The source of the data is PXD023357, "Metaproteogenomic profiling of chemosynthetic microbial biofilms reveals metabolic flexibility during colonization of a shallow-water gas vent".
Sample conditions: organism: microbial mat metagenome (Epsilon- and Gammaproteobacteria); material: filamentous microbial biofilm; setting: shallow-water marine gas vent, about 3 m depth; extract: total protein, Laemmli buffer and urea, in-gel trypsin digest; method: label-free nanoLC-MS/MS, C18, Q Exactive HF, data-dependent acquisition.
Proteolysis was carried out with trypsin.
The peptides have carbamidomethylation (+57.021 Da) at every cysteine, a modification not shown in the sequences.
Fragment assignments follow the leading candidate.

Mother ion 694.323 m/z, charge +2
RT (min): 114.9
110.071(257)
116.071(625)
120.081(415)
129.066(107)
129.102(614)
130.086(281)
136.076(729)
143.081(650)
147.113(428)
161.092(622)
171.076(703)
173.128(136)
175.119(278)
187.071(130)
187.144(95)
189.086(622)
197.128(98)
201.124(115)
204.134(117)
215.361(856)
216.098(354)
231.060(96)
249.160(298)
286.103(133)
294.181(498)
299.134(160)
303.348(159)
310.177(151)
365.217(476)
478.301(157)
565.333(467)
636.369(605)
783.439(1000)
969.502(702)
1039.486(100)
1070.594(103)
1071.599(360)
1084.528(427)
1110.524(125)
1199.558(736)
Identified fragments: y1 +K = 147.113 | y2 +F = 294.181 | y3 +A = 365.217 | y4 +L = 478.301 | y5 +S = 565.333 | y6 +A = 636.369 | y7 +F = 783.439 | y9 +GE = 969.502 | y10 +D = 1084.528 | y11 +D = 1199.558 | b2 +ST = 189.086 | y1-H2O = 129.102 | y1-NH3 = 130.086 | y6-NH3^2 = 310.177 | b2-H2O = 171.076 | b3-H2O = 286.103 | a2 = 161.092 | int. SL-CO = 173.128 | int. GE = 187.071 | int. SL = 201.124 | int. DD = 231.060 | immonium F = 120.081
Putative peptide: STDDGEFASLAFK (prob. 0.99)
Calculated monoisotopic mass: 1386.6303 Da; Explained intensity: 63%; Backbone bonds with an ion: 10 of 12; Precursor neutral mass: 1386.631 Da